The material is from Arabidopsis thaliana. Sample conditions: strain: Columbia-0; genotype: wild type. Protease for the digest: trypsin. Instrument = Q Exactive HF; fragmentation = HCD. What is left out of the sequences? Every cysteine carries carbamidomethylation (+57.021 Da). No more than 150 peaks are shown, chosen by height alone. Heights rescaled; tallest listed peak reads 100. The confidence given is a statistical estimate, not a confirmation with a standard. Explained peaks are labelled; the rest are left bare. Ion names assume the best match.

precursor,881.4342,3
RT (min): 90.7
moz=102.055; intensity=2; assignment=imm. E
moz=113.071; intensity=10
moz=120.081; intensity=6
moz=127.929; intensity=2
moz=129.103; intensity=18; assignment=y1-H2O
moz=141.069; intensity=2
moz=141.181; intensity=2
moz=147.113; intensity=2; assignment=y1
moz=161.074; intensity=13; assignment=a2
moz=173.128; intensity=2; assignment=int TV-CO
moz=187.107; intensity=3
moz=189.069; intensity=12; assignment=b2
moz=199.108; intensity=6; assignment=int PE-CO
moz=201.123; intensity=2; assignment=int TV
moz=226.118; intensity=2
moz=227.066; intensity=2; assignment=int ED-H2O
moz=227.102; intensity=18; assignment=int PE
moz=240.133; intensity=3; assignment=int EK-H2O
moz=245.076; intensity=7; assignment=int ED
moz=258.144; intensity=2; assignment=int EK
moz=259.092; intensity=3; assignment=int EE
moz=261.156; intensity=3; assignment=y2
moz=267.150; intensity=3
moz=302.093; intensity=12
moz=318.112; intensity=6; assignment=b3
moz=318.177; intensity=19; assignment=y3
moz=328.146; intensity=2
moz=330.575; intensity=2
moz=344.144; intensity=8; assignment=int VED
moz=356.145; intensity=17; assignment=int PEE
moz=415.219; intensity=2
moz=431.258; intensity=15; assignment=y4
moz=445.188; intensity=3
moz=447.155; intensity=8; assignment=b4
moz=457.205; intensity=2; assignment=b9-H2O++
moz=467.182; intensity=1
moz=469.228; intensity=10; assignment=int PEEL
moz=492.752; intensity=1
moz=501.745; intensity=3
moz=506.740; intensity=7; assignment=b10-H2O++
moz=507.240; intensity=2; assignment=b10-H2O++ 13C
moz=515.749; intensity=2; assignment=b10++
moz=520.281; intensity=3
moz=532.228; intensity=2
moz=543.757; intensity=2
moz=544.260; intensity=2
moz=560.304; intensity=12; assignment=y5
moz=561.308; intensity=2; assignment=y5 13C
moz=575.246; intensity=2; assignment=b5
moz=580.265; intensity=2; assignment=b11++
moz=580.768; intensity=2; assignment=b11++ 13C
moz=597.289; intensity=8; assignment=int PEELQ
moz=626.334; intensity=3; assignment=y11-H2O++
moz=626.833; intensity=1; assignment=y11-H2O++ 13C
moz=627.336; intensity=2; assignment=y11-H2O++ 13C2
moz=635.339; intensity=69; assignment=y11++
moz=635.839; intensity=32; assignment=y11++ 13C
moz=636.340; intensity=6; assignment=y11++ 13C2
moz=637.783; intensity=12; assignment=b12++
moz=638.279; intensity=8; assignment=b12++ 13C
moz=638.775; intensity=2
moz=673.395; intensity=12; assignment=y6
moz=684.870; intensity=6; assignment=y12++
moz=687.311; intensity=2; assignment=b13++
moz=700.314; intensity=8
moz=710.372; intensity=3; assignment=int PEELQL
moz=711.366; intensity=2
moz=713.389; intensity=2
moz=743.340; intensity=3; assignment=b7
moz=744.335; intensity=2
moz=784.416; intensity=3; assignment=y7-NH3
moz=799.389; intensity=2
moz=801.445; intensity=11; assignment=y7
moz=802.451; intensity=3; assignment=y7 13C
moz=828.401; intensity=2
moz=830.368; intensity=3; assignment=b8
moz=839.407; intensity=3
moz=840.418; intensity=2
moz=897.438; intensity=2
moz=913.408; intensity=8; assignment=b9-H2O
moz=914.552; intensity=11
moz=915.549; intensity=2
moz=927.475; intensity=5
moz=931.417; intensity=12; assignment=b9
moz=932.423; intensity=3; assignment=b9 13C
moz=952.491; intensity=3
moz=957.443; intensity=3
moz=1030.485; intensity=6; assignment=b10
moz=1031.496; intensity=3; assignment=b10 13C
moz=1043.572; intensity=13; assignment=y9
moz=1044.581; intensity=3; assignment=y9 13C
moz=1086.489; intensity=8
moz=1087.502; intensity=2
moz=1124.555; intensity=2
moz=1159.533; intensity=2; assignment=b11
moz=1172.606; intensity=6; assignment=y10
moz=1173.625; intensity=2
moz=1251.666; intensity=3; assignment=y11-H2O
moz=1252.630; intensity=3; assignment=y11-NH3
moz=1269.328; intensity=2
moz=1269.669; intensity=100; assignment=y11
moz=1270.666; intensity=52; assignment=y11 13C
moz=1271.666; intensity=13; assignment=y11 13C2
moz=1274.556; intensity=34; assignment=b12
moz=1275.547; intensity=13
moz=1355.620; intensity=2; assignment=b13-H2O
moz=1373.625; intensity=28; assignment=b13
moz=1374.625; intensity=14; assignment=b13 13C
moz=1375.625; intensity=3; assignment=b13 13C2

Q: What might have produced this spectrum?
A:
1) GMEEKPASTVEDVPEELQLELGNK | firm

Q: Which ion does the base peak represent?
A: m/z 1269.669 is y11: the last 11 residues (PEELQLELGNK), charge 1+.

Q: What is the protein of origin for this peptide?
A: AT hook motif-containing protein (At5g52890, A0A654GAC5), residues 300 to 323 (other genes whose proteins hold it: 2).

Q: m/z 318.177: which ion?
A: For m/z 318.177, the assignment is y3: the last 3 residues (GNK), charge 1+.

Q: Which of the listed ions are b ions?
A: b2, b3, b4, b5, b7, b8, b9, b10, b11, b12 and b13.